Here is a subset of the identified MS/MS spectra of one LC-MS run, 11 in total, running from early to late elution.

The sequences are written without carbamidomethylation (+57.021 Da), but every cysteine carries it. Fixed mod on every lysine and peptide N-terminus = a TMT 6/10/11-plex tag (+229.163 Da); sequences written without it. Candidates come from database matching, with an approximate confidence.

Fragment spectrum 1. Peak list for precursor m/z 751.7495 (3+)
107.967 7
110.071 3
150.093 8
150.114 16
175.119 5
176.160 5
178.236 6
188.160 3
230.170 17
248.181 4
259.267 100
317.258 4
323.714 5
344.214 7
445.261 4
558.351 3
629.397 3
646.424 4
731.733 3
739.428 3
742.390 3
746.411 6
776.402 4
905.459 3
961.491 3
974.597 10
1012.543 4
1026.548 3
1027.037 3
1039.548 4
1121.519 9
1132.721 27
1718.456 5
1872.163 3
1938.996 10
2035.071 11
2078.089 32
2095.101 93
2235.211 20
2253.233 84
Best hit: NTTTEETDKEGGKR
Probability correct: 0.90
Intensity explained: 32%
Cleavages seen: 6 of 13
Peak assignments: 175.119 y1, 230.170 whole tag, 323.714 y4++, 344.214 b1, 445.261 b2, 558.351 y6-NH3++, 629.397 y4-NH3, 646.424 y4, 739.428 y9++, 776.402 b5, 1121.519 b8, 1132.721 y6, 2253.233 prec

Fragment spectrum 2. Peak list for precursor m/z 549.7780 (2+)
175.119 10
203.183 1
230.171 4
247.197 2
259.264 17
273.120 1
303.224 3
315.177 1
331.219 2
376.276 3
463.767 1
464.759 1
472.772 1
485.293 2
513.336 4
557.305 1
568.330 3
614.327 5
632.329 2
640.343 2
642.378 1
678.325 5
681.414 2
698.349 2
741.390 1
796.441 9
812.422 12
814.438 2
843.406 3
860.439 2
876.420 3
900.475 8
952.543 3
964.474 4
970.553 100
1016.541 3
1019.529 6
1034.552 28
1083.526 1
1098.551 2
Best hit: TM(+15.99)AM(+15.99)LDR
Probability correct: 0.90
Intensity explained: 13%
Cleavages seen: 2 of 6
Peak assignments: 175.119 y1, 230.171 whole tag, 273.120 y2-NH3, 303.224 a1, 331.219 b1, 485.293 b3-CH4SO, 557.305 y5-CH4SO, 632.329 b4-CH4SO, 678.325 b4-H2O, 860.439 b6-CH4SO, 1098.551 prec

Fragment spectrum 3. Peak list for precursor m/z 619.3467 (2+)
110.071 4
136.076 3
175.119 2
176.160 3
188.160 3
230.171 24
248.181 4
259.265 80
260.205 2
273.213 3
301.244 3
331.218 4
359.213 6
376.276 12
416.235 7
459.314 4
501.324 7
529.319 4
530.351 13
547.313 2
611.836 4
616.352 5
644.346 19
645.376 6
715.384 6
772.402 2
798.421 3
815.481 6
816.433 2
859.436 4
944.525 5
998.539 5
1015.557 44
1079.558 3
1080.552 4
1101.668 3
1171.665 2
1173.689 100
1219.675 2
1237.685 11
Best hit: EGIDAM(+15.99)K
Probability correct: 0.99
Intensity explained: 32%
Cleavages seen: 6 of 6
Peak assignments: 230.171 whole tag, 331.218 a1, 359.213 b1, 376.276 y1, 416.235 b2, 459.314 y2-CH4SO, 501.324 a3, 529.319 b3, 530.351 y3-CH4SO, 616.352 a4, 644.346 b4, 645.376 y4-CH4SO, 715.384 b5, 798.421 b6-CH4SO, 815.481 y6-CH4SO, 1237.685 prec

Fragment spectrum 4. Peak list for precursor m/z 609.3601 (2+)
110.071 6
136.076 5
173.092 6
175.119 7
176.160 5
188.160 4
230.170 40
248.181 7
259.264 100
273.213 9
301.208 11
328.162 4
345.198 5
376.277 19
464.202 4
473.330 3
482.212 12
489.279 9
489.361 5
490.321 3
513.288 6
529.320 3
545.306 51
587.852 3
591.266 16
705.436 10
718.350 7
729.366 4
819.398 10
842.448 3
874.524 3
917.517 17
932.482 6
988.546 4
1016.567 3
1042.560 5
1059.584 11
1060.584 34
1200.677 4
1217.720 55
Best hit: APDSEIK
Probability correct: 0.90
Intensity explained: 35%
Cleavages seen: 4 of 6
Peak assignments: 230.170 whole tag, 273.213 a1, 301.208 b1, 376.277 y1, 489.361 y2, 513.288 b3, 705.436 y4, 729.366 b5, 842.448 b6, 917.517 y6, 1217.720 prec

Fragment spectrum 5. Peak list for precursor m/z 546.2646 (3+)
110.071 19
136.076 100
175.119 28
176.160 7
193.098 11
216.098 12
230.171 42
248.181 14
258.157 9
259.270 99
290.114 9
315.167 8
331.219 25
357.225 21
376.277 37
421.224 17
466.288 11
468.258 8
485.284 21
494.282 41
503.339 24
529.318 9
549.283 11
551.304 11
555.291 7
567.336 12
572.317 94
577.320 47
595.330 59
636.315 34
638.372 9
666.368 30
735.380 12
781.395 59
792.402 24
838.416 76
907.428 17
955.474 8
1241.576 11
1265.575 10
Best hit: TYTADGYSQVM(+15.99)R
Probability correct: 0.99
Intensity explained: 74%
Cleavages seen: 10 of 11
Peak assignments: 136.076 imm Y, 175.119 y1, 216.098 internal SQ, 230.171 whole tag, 258.157 y2-CH4SO, 315.167 internal SQV, 331.219 b1, 357.225 y3-CH4SO, 421.224 y3, 466.288 a2, 485.284 y4-CH4SO, 494.282 b2, 549.283 y4, 567.336 a3, 572.317 y5-CH4SO, 577.320 b3-H2O, 595.330 b3, 636.315 y5, 638.372 a4, 666.368 b4, 735.380 y6-CH4SO, 781.395 b5, 792.402 y7-CH4SO, 838.416 b6, 907.428 y8-CH4SO

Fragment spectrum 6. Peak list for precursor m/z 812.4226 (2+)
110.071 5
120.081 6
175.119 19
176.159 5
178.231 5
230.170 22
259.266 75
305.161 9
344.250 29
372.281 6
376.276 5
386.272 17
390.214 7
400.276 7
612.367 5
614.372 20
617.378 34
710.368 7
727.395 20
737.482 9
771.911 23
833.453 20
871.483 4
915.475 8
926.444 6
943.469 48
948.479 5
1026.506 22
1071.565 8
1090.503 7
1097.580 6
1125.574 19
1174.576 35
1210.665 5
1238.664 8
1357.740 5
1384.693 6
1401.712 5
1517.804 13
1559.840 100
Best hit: RPEDTDM(+15.99)VIFR
Probability correct: 0.99
Intensity explained: 48%
Cleavages seen: 6 of 10
Peak assignments: 120.081 imm F, 175.119 y1, 230.170 whole tag, 305.161 y2-NH3, 386.272 b1, 612.367 b3, 617.378 y5-CH4SO, 710.368 b4-NH3, 727.395 b4, 833.453 y7-CH4SO, 915.475 a6, 926.444 b6-NH3, 943.469 b6, 948.479 y8-CH4SO, 1026.506 b7-CH4SO, 1090.503 b7, 1125.574 b8-CH4SO, 1174.576 y10-CH4SO, 1238.664 b9-CH4SO

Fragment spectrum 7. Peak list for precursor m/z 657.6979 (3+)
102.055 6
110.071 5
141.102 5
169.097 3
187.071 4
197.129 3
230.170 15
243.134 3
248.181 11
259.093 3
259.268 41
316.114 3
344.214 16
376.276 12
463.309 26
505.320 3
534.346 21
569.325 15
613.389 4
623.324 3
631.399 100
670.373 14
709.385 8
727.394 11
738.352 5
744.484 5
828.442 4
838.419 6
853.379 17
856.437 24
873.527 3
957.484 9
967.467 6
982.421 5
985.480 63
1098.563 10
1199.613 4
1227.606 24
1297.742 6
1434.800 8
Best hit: NPQTGEEIEIPASK
Probability correct: 0.99
Intensity explained: 80%
Cleavages seen: 12 of 13
Peak assignments: 102.055 imm E, 141.102 internal PA-CO, 169.097 internal PA, 187.071 internal GE, 230.170 whole tag, 243.134 internal EI, 259.093 internal EE, 316.114 internal GEE, 344.214 b1, 376.276 y1, 463.309 y2, 534.346 y3, 569.325 b3, 613.389 y4-H2O, 631.399 y4, 670.373 b4, 709.385 b5-H2O, 727.394 b5, 744.484 y5, 828.442 a6, 838.419 b6-H2O, 856.437 b6, 873.527 y6, 957.484 a7, 967.467 b7-H2O, 985.480 b7, 1098.563 b8, 1199.613 a9, 1227.606 b9

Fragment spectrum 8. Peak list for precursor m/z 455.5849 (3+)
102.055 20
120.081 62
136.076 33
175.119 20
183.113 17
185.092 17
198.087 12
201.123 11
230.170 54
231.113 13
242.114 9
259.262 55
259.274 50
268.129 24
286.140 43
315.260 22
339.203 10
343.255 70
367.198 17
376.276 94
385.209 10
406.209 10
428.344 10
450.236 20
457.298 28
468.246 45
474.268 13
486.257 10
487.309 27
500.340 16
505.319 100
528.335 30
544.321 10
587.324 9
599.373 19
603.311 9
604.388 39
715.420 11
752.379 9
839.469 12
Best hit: LNAAYEAIDR
Probability correct: 0.99
Intensity explained: 31%
Cleavages seen: 7 of 9
Peak assignments: 102.055 imm E, 136.076 imm Y, 175.119 y1, 230.170 whole tag, 315.260 a1, 343.255 b1, 457.298 b2, 474.268 y4, 500.340 a3, 528.335 b3, 599.373 b4, 603.311 y5

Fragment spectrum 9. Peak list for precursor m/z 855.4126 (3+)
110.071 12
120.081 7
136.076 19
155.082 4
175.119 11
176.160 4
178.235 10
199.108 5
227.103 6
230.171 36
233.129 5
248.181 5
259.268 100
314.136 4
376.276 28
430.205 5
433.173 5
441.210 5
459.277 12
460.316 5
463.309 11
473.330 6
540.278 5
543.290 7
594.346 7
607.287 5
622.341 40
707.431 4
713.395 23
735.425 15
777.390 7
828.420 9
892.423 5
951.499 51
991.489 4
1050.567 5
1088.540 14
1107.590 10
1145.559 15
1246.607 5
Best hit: GTAYITDVGM(+15.99)TGPYDGILGM(+15.99)DR
Probability correct: 0.90
Intensity explained: 59%
Cleavages seen: 10 of 21
Peak assignments: 136.076 imm Y, 175.119 y1, 230.171 whole tag, 430.205 y4-CH4SO, 433.173 internal GPYD, 459.277 b3, 543.290 y5-CH4SO, 594.346 a4, 607.287 y5, 622.341 b4, 707.431 a5, 713.395 y7-CH4SO, 735.425 b5, 777.390 y7, 828.420 y8-CH4SO, 892.423 y8, 951.499 b7, 991.489 y9-CH4SO, 1050.567 b8, 1088.540 y10-CH4SO, 1107.590 b9, 1145.559 y11-CH4SO, 1246.607 y12-CH4SO

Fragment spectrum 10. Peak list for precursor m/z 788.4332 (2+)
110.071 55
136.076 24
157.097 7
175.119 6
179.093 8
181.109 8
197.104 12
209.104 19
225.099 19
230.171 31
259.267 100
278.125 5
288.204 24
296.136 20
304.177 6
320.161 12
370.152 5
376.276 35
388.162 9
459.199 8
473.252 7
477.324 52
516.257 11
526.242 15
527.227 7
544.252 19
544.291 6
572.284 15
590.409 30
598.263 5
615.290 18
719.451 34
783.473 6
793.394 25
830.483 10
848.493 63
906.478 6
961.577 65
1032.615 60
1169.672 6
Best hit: GYLDDIPVADIR
Probability correct: 0.90
Intensity explained: 14%
Cleavages seen: 4 of 11
Peak assignments: 136.076 imm Y, 175.119 y1, 230.171 whole tag, 288.204 y2, 783.473 y7, 793.394 b5, 906.478 b6

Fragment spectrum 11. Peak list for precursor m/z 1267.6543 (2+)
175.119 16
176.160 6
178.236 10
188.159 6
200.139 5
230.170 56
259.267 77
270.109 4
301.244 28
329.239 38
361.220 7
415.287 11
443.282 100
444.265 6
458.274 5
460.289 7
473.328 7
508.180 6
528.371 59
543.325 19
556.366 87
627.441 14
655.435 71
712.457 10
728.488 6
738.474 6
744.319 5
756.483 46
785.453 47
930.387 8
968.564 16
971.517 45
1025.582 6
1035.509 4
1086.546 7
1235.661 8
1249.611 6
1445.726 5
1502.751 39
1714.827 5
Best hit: VNIVTPDGPVYDADIEM(+15.99)VSVR
Probability correct: 0.99
Intensity explained: 84%
Cleavages seen: 11 of 20
Peak assignments: 175.119 y1, 230.170 whole tag, 270.109 internal PDG, 301.244 a1, 329.239 b1, 361.220 y3, 415.287 a2, 443.282 b2, 460.289 y4, 528.371 a3, 543.325 y5-CH4SO, 556.366 b3, 627.441 a4, 655.435 b4, 728.488 a5, 738.474 b5-H2O, 756.483 b5, 785.453 y7-CH4SO, 968.564 b7, 971.517 y9-CH4SO, 1025.582 b8, 1035.509 y9, 1086.546 y10-CH4SO, 1235.661 prec-CH4SO++, 1249.611 y11-CH4SO, 1445.726 y13-CH4SO, 1502.751 y14-CH4SO, 1714.827 y16-CH4SO

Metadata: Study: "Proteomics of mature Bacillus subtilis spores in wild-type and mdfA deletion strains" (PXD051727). Sample: Bacillus subtilis PY79. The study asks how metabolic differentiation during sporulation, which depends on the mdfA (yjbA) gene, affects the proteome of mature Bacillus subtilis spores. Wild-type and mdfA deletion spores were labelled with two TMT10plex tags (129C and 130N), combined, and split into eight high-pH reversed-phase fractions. Sample conditions: strain: PY79; material: mature spores; extract: high pH reversed-phase peptide fraction; fraction: 2. Proteins were digested with trypsin. The instrument was Orbitrap Fusion.